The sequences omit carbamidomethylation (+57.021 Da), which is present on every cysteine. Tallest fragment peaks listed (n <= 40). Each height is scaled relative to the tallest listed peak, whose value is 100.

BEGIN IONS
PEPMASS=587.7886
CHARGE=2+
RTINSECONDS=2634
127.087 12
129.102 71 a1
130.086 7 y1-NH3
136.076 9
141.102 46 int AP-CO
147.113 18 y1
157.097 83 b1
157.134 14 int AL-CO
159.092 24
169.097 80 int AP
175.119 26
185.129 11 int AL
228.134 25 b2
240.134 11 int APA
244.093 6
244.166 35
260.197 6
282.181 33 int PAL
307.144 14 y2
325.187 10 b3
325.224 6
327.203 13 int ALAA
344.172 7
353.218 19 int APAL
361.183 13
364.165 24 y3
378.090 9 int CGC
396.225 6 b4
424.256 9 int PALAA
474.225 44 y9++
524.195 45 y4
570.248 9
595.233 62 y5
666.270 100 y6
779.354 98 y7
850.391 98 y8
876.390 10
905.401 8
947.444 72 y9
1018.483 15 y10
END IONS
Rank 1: [+43.0058]-LAPALAACGCK [secure]
PTMs: carbamylation on the N-terminus
Chemical formula: C48H83N15O15S2
Source protein: Thymidine phosphorylase (TYMP, P19971)
Precursor neutral mass: 1173.563 Da

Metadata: The sample under study is from Homo sapiens. Experimental condition: clinical group: histologically normal; time: adult; material: monocytes; extract: basic reversed-phase peptide fractionation; method: basic reversed-phase fractionation, LTQ Orbitrap Elite; fraction: 14. Tandem mass spectra were obtained by HCD.